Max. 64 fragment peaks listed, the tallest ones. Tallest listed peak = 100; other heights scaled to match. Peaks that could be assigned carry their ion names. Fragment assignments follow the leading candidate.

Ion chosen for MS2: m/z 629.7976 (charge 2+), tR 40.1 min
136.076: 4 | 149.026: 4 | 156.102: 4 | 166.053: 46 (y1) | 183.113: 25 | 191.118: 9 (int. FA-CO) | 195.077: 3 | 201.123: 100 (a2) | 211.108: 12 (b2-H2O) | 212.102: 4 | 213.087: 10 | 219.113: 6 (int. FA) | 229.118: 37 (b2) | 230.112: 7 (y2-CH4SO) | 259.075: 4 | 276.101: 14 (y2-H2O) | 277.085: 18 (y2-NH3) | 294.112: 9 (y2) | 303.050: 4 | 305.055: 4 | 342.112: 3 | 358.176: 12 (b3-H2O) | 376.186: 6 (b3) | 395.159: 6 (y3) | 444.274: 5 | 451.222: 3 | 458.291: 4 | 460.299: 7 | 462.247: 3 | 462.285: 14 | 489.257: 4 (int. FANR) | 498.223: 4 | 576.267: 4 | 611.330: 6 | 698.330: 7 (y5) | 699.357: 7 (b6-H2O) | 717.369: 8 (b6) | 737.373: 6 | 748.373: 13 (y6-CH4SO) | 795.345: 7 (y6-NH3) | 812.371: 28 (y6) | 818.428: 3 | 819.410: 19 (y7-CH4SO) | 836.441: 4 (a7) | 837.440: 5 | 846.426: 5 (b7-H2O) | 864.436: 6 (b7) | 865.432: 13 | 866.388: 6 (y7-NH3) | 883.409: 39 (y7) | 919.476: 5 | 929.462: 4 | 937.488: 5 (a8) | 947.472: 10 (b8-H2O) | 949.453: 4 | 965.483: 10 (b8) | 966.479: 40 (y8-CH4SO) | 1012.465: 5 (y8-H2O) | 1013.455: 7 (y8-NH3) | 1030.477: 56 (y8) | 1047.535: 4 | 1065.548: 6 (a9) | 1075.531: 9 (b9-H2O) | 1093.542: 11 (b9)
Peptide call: EVFANRFTQM[Oxidation] 0.99
Molecular formula: C55H83N15O17S
Calculated mass: 1257.5812 Da
Error: -0.4 ppm
Residues the ladder does not order: E1-V2

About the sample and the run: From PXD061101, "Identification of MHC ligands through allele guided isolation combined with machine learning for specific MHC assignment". Source species: Homo sapiens. The sample: strain: LP-1; material: cell line MHC class I immunopeptides; extract: 35% acetonitrile C18 elution. The peptides were analyzed without enzymatic digestion. Spectra were recorded on Q Exactive using HCD fragmentation.